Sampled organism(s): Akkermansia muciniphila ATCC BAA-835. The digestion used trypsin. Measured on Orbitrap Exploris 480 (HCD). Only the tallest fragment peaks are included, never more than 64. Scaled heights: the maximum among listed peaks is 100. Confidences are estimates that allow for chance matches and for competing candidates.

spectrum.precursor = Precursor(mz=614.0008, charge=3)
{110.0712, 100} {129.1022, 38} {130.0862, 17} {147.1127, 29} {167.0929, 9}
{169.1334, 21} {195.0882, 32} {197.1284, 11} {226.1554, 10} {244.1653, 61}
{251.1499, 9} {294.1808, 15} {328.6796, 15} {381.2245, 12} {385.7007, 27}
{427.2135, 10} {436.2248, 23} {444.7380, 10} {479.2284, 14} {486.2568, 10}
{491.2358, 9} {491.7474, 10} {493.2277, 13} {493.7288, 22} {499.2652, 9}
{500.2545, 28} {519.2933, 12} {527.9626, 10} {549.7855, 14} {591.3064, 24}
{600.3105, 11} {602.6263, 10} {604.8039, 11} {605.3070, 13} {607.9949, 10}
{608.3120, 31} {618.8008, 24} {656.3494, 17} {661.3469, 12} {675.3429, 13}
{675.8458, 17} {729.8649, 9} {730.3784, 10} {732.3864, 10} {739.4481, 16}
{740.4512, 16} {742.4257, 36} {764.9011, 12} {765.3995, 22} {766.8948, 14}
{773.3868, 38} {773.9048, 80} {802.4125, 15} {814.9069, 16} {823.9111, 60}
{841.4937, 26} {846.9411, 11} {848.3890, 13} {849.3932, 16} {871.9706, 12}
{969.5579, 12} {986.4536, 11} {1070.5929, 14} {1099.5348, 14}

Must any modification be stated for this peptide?
The answer is no.

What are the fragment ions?
147.1127 = y1, 244.1653 = y2, 381.2245 = y3, 742.4257 = y6, 841.4937 = y7, 969.5579 = y8, 1070.5929 = y9, 661.3469 = y11++, 773.9048 = y14++, 871.9706 = y16++, 294.1808 = b3, 519.2933 = b6, 656.3494 = b7, 328.6796 = b7++, 385.7007 = b8++, 436.2248 = b9++, 500.2545 = b10++, 549.7855 = b11++, 600.3105 = b12++, 730.3784 = b14++, 129.1022 = y1-H2O, 130.0862 = y1-NH3, 226.1554 = y2-H2O, 764.9011 = y14-H2O++, 765.3995 = y14-NH3++, 427.2135 = b9-H2O++, 591.3064 = b12-H2O++, 607.9949 = prec-H2O+++, 169.1334 = internal PV-CO, 197.1284 = internal PV, 251.1499 = internal LH, 499.2652 = internal TFLH, 110.0712 = imm(H)

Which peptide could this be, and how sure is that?
PPVPGAHNTQVTFLHPK (very high, 99%)

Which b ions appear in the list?
b3, b6, b7, b8, b9, b10, b11, b12 and b14.

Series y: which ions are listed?
y1, y2, y3, y6, y7, y8, y9, y11, y14 and y16.

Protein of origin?
Methylmalonyl-CoA epimerase (Amuc_0200, B2UM95), residues 104 to 120.